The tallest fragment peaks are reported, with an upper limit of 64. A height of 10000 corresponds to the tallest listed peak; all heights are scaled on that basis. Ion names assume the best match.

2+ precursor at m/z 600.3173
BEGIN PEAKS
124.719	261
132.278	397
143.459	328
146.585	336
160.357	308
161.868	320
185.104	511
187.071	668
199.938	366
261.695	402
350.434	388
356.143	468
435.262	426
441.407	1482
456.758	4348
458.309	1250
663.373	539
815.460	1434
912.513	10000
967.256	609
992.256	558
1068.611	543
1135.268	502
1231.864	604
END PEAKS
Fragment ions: 912.513 = y8, 456.758 = y8(2+), 815.460 = y7, 458.309 = y4, 187.071 = b2, 356.143 = int. PEE
Best match: DATPEEVLVAR
Reliability: 90%
Precursor error: +0.6 ppm
Intensity explained: 67%
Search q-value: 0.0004
Precursor neutral mass: 1198.620 Da

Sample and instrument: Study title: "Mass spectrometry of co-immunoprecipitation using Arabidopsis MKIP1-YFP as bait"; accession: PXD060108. Organism of origin: Arabidopsis thaliana. Soluble leaf proteins immunoprecipitated with anti-YFP µMACS beads; TCA precipitation, microwave trypsin digestion, optional Phoenix cleanup; nanoAcquity C18 90-min gradient, Q Exactive DDA top12 HCD; MaxQuant. Experimental condition: strain: Col-0; extract: anti-YFP co-immunoprecipitate. For digestion, trypsin was used. Analysis was carried out on Q Exactive. These are deconvoluted peaks, so an ion of higher charge, the precursor included, can appear at its 1+ m/z.